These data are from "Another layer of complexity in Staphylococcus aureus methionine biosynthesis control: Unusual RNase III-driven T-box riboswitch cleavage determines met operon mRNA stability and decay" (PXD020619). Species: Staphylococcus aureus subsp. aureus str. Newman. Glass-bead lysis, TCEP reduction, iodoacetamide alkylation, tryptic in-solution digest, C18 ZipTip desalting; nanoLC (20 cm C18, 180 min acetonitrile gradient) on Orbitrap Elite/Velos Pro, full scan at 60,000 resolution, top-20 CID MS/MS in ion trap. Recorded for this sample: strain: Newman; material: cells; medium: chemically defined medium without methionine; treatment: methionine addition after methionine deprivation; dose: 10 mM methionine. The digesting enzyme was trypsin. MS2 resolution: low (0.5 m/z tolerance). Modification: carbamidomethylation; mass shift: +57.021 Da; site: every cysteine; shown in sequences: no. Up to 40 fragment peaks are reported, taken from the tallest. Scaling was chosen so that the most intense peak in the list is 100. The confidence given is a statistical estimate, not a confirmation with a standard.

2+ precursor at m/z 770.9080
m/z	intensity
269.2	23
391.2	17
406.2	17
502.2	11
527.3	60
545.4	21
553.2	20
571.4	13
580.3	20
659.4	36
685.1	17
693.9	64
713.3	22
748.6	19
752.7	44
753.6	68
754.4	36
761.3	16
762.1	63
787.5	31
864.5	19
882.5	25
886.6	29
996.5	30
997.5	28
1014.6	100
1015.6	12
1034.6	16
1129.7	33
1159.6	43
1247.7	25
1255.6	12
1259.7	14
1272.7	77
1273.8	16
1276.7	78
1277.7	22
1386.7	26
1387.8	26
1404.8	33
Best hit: K[+8.0142]QFDQVQNYINK[+8.0142], very strong, 99%
Formula: C56[13C]12H105N15[15N]4O21
Mass error: -0.1 ppm
Share of listed intensity explained: 71%
Bonds covered: 11 of 11
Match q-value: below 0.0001
From protein: Putative aldehyde dehydrogenase (SAV2122, Q99SD6)
Organism: Staphylococcus aureus
Observed mass: 1539.801 Da
Order taken from the database: none
Annotated peaks: 1014.6 -> y8+, 1276.7 -> y10+, 1272.7 -> b10+, 693.9 -> b11++ or y11-H2O++, 762.1 -> precursor-H2O++, 527.3 -> b4+, 1159.6 -> b9+, 659.4 -> y5+, 1129.7 -> y9+, 1404.8 -> y11+, 787.5 -> y6+, 996.5 -> b8+, 886.6 -> y7+, 1387.8 -> y11-NH3+, 1386.7 -> b11+, 882.5 -> b7+, 269.2 -> y2+, 1277.7 -> y10+ M+1, 545.4 -> y4+, 580.3 -> b9++, 864.5 -> b7-H2O+, 1273.8 -> b10+ M+1, 1259.7 -> y10-NH3+, 1015.6 -> y8+ M+1, 1255.6 -> b10-NH3+